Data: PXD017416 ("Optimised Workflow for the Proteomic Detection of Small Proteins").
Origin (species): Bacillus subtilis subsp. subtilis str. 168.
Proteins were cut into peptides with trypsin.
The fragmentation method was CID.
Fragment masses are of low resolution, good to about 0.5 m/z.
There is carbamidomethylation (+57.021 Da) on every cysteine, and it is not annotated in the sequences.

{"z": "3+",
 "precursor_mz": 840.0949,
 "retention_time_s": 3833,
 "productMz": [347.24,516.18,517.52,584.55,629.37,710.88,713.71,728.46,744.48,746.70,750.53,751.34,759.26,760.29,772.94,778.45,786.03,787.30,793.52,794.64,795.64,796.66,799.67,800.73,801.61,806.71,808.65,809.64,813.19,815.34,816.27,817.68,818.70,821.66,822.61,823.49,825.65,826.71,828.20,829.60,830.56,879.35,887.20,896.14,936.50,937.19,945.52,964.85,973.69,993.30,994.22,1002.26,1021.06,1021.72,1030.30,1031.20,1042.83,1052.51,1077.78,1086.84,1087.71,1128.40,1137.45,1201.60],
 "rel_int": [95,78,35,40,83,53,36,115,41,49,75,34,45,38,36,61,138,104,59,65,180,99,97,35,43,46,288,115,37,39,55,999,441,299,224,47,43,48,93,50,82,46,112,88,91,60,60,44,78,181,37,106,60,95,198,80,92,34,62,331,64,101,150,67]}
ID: GMDIVIVTTANTDEEARELLTQV (confidence 0.90)
Share of listed intensity explained: 21%; Bonds covered: 7 of 22; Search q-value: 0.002; Protein match: Large ribosomal subunit protein uL5 (rplE, P12877); Organism: Bacillus subtilis; Observed mass: 2517.263 Da
Matched peaks: 347.24 (y3); 516.18 (b5); 629.37 (b6); 728.46 (b7); 829.60 (b8); 896.14 (y16²⁺); 936.50 (y17-H2O²⁺); 945.52 (y17²⁺); 1002.26 (y18²⁺); 1030.30 (b19²⁺); 1086.84 (b20²⁺); 1137.45 (b21²⁺)